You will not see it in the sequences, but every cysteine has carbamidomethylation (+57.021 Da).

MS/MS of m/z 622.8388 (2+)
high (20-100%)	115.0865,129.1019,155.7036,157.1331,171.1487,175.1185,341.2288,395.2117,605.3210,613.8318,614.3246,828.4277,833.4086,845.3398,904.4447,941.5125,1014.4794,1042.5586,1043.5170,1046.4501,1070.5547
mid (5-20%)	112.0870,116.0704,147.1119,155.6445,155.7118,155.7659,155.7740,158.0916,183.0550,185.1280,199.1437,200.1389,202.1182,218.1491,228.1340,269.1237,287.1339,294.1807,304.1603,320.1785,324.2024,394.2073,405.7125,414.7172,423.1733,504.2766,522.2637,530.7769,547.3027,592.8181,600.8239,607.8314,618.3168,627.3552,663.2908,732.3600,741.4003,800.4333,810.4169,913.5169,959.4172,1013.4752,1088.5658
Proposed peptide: ALRATNNSLER
Confidence: 99%
PTMs: none
Molecular formula: C50H89N19O18
Theoretical neutral mass: 1243.6633 Da
Error: -0.2 ppm
Backbone bonds with an ion: 9 of 10
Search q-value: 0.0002
Residues whose order the peaks leave open: A1-L2
Interpreted peaks:
175.1185: y1
304.1603: y2
504.2766: y4
618.3168: y5
732.3600: y6
833.4086: y7
904.4447: y8
530.7769: y9(2+)
185.1280: b2
341.2288: b3
627.3552: b6
741.4003: b7
828.4277: b8
414.7172: b8(2+)
941.5125: b9
1070.5547: b10
158.0916: y1-NH3
287.1339: y2-NH3
1043.5170: y9-NH3
522.2637: y9-NH3(2+)
324.2024: b3-NH3
810.4169: b8-H2O
405.7125: b8-H2O(2+)
157.1331: a2
800.4333: a8
913.5169: a9
1042.5586: a10
613.8318: precursor-H2O(2+)
614.3246: precursor-NH3(2+)
112.0870: immonium R-NH3

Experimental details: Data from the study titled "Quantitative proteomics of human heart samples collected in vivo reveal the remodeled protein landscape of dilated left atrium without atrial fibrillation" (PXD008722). organism=Homo sapiens. Sample details: material: right atrium biopsy; clinical group: mitral valve regurgitation; fraction: 12. Enzyme used for proteolysis: trypsin. The fragmentation method was HCD, and the measurements were made on Q Exactive.